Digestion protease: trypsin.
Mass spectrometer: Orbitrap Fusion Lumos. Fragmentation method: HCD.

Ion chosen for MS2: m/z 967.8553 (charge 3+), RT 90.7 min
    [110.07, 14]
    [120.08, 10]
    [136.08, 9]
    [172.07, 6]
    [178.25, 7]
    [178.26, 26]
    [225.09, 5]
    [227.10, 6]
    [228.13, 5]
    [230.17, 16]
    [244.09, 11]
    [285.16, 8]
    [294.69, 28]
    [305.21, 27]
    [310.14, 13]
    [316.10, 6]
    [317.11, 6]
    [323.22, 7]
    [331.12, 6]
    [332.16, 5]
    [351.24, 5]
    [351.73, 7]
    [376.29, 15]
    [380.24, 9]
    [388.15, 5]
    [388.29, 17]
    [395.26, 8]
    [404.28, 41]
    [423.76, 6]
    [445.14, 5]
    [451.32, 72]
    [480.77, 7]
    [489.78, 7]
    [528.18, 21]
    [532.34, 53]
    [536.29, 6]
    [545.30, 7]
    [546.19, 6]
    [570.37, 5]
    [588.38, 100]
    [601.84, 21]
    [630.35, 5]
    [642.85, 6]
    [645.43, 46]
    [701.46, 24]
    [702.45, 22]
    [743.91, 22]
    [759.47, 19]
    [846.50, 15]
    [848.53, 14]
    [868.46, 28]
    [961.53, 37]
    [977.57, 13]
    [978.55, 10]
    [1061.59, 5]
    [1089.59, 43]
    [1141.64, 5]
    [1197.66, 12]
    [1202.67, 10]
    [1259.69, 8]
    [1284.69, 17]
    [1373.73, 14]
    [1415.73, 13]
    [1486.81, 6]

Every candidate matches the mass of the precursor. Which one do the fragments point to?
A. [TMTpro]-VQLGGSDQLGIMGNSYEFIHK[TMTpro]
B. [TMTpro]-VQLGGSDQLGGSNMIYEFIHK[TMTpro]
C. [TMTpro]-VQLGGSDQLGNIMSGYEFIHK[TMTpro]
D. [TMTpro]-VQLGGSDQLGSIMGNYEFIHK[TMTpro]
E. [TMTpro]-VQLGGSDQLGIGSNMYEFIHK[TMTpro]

The answer is C, [TMTpro]-VQLGGSDQLGNIMSGYEFIHK[TMTpro]. The number of matched b and y ions is 17 for A, 17 for B, 23 for C, 17 for D and 17 for E.

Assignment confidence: 0.99
Fragment ions: 451.32 y1; 588.38 y2; 294.69 y2(2+); 701.46 y3; 351.24 y3(2+); 848.53 y4; 977.57 y5; 1197.66 y7; 1284.69 y8; 642.85 y8(2+); 1415.73 y9; 404.28 b1; 532.34 b2; 645.43 b3; 702.45 b4; 759.47 b5; 846.50 b6; 961.53 b7; 1089.59 b8; 1202.67 b9; 1259.69 b10; 1373.73 b11; 1486.81 b12; 570.37 y2-H2O; 480.77 y5-NH3(2+); 376.29 a1; 1061.59 a8; 172.07 GN internal; 228.13 NI internal; 244.09 DQ internal; 285.16 LGN internal; 317.11 GGSD internal; 331.12 SDQ internal; 388.15 GSDQ internal; 110.07 imm. H; 120.08 imm. F; 136.08 imm. Y; 305.21 cleaved tag